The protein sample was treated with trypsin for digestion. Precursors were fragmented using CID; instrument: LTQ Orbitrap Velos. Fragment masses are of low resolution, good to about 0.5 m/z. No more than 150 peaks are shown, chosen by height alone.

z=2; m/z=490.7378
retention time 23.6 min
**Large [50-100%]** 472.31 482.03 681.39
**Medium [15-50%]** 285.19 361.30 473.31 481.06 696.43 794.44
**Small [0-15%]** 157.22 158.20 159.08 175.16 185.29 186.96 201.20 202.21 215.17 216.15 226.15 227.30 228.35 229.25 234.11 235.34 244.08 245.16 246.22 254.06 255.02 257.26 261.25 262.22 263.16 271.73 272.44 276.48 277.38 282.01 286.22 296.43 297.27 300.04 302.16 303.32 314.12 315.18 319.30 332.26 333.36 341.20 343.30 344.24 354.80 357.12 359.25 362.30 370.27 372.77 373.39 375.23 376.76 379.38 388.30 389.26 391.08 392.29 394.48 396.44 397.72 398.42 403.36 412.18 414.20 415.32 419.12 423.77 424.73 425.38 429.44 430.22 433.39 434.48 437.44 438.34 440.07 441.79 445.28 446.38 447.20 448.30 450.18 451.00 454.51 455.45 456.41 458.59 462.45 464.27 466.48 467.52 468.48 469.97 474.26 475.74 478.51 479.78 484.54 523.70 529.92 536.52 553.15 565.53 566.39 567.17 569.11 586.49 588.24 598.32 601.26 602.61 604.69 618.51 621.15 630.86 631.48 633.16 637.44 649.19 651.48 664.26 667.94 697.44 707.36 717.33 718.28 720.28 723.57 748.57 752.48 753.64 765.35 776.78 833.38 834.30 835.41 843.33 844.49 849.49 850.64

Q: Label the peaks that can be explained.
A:
159.08  a2
186.96  b2
262.22  y2
300.04  b3
315.18  y3-H2O
397.72  y7++
414.20  b4
482.03  p-H2O++
681.39  y6
794.44  y7

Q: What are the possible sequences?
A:
#1 DAINAYADK (fairly high, 95%)

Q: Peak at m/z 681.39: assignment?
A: mz=681.39; ion=y6; description=the last 6 residues (NAYADK), charge 1+

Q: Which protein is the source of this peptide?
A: FAD-binding PCMH-type domain-containing protein (BN1708_012412, A0A0G4L9E9), residues 1489 to 1497; the same sequence is also encoded elsewhere (other genes: 2).